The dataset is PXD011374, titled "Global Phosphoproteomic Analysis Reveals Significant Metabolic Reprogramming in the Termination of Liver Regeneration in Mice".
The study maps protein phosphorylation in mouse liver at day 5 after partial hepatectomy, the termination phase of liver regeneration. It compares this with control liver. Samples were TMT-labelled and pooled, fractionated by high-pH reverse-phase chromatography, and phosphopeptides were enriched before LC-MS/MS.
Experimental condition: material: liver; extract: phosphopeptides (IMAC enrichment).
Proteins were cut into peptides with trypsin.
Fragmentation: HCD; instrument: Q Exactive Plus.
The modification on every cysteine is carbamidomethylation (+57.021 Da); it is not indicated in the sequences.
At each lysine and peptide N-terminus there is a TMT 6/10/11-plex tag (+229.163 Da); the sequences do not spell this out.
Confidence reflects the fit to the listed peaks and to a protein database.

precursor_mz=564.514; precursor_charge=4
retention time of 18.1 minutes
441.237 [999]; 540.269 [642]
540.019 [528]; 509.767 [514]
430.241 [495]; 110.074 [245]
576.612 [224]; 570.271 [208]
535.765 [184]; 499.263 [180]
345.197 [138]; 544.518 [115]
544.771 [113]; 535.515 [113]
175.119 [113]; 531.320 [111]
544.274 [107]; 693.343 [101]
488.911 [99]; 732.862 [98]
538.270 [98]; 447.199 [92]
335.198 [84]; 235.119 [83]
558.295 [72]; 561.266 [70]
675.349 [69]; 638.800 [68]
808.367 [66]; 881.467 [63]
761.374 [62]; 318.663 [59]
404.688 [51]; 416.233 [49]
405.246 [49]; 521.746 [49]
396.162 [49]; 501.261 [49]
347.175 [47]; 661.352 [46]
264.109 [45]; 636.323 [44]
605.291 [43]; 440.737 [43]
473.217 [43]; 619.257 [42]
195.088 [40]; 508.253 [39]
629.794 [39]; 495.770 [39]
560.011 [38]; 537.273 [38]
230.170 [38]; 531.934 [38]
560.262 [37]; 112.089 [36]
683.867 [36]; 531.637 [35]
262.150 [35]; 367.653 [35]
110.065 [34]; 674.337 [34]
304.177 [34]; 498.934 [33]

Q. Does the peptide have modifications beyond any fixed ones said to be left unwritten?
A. Yes - phosphorylation on S14.

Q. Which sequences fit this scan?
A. DAPRPDHPPHDGHS(ph)PASR [99%]

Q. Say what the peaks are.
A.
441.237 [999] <b6^2>; 540.269 [642] <p-98^4+i>
540.019 [528] <p-98^4>; 509.767 [514] <b7^2>
430.241 [495] <y4>; 110.074 [245] <H immonium>
576.612 [224] <?>; 570.271 [208] <y11-98^2>
535.765 [184] <?>; 499.263 [180] <y5-98>
345.197 [138] <b1>; 544.518 [115] <?>
544.771 [113] <?>; 535.515 [113] <?>
175.119 [113] <y1>; 531.320 [111] <?>
544.274 [107] <?>; 693.343 [101] <y7-98>
488.911 [99] <b11^3>; 732.862 [98] <b11^2>
538.270 [98] <?>; 447.199 [92] <internal PDHP>
335.198 [84] <b4^2>; 235.119 [83] <internal HP>
558.295 [72] <b8^2>; 561.266 [70] <?>
675.349 [69] <b10^2>; 638.800 [68] <y12-98^2>
808.367 [66] <y8-98>; 881.467 [63] <b6>
761.374 [62] <b12^2>; 318.663 [59] <y6-98^2>
404.688 [51] <y8-98^2>; 416.233 [49] <b2>
405.246 [49] <?>; 521.746 [49] <y10-98^2>
396.162 [49] <y7^2>; 501.261 [49] <?>
347.175 [47] <y7-98^2>; 661.352 [46] <?>
264.109 [45] <?>; 636.323 [44] <y6-98>
605.291 [43] <?>; 440.737 [43] <?>
473.217 [43] <y9-98^2>; 619.257 [42] <y11^2>
195.088 [40] <internal GH>; 508.253 [39] <?>
629.794 [39] <?>; 495.770 [39] <?>
560.011 [38] <p-18^4>; 537.273 [38] <?>
230.170 [38] <intact tag>; 531.934 [38] <?>
560.262 [37] <p-17^4>; 112.089 [36] <?>
683.867 [36] <?>; 531.637 [35] <?>
262.150 [35] <y2>; 367.653 [35] <y6^2>
110.065 [34] <?>; 674.337 [34] <?>
304.177 [34] <?>; 498.934 [33] <?>